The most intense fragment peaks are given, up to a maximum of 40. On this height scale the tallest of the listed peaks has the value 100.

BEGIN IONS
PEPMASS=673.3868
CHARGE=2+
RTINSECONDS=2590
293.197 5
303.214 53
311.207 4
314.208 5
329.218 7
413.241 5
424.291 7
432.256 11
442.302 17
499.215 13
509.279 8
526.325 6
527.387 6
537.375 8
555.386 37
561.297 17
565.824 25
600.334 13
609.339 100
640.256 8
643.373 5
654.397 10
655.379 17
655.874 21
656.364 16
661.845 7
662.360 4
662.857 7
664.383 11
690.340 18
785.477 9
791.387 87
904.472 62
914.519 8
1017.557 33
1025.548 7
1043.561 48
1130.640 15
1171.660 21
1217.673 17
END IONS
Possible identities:
  KSILITEEEKR (0.99)
Formula: C58H104N16O20
Monoisotopic mass: 1344.7613 Da
Mass error: -1.7 ppm
Share of listed intensity explained: 84%
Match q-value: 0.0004
Stretches of unproven order: none
Assigned peaks:
y2 303.214
y3 432.256
y4 561.297
y5 690.340
y6 791.387
y7 904.472
y8 1017.557
y8++ 509.279
y9 1130.640
y9++ 565.824
y10 1217.673
y10++ 609.339
b3 329.218
b4 442.302
b5 555.386
b7 785.477
b8 914.519
b9 1043.561
b10 1171.660
y10-H2O++ 600.334
b3-H2O 311.207
b4-H2O 424.291
b5-H2O 537.375
b9-H2O 1025.548
a5 527.387
precursor-H2O++ 664.383
SIL internal 314.208

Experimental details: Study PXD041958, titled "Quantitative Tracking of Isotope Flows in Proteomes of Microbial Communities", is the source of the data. Recorded for this sample: organism: acid mine drainage microbial community; material: biofilm; time: time point 0; setting: laboratory bioreactor, 40 °C, aerobic. Digestion was done with trypsin. For these measurements the instrument was LTQ Orbitrap Velos and fragmentation was done by CID.